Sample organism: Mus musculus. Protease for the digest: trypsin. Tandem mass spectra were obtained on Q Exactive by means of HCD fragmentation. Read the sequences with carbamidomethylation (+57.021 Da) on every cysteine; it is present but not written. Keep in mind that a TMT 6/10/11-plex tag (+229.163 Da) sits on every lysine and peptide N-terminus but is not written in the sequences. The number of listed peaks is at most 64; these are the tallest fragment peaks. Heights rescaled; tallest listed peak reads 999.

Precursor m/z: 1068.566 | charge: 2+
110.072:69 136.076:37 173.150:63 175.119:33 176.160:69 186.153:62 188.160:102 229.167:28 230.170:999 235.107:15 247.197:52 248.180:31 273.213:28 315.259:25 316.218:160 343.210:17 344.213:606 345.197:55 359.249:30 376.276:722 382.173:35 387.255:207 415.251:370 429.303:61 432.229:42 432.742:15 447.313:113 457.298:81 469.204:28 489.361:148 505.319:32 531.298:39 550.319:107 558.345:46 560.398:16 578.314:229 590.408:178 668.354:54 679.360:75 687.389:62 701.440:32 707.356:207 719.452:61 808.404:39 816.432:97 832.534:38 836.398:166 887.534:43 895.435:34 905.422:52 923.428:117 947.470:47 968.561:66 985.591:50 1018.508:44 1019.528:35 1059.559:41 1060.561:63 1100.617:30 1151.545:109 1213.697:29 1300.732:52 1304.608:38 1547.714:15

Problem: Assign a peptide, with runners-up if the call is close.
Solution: NAYEESLDH[Oxidation]LETLK (confidence 0.90)

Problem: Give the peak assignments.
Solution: {"imm. H": 110.07, "imm. Y": 136.08, "intact tag": 230.17, "int. AY": 235.11, "a1": 316.22, "b1": 344.21, "y1-NH3": 359.25, "y1": 376.28, "int. LDH[Oxidation]": 382.17, "a2": 387.26, "b2": 415.25, "int. SLDH[Oxidation]": 469.20, "y2": 489.36, "a3": 550.32, "b3": 578.31, "y3": 590.41, "a4": 679.36, "y4-H2O": 701.44, "b4": 707.36, "y4": 719.45, "a5": 808.40, "y5": 832.53, "b5": 836.40, "a6": 895.44, "b6-H2O": 905.42, "b6": 923.43, "y6-NH3": 968.56, "y6": 985.59, "b7-H2O": 1018.51, "p-H2O++": 1059.56, "y7": 1100.62, "b8": 1151.55, "y8": 1213.70, "y9": 1300.73, "b9": 1304.61}

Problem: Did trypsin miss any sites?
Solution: No.